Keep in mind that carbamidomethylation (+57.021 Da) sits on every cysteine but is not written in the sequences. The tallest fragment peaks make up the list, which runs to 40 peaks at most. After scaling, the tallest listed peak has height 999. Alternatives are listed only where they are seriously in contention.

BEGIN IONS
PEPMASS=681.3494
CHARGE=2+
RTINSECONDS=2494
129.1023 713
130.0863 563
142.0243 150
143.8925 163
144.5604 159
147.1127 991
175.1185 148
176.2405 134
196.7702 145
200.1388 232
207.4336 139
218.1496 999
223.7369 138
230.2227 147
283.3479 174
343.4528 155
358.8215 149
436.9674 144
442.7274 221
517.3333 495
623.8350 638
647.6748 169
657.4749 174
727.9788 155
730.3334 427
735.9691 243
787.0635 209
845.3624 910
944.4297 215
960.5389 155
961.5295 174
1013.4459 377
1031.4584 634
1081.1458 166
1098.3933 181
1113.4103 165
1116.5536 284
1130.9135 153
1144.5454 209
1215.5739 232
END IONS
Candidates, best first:
1) DERETVDVSLAK, high, 99%
Mods: none
Molecular formula: C56H96N16O23
Calculated monoisotopic mass: 1360.6834 Da
Mass error: +0.6 ppm
Matched intensity: 66%
Observed mass: 1360.684 Da
Annotation:
129.1023  y1-H2O
130.0863  y1-NH3
147.1127  y1
200.1388  y2-H2O
218.1496  y2
517.3333  y5
623.8350  y11^2
730.3334  b6
845.3624  b7
944.4297  b8
1013.4459  b9-H2O
1031.4584  b9
1116.5536  a10
1144.5454  b10
1215.5739  b11

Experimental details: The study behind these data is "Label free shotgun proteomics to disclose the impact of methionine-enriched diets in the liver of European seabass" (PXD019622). Derived from Dicentrarchus labrax. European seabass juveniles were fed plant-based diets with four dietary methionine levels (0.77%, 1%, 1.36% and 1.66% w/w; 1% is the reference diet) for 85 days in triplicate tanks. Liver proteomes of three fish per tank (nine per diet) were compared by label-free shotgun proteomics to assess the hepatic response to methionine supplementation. The sample: material: liver; time: 85 days of feeding. Proteolytic enzyme: trypsin. Measurements were performed with Q Exactive as the instrument.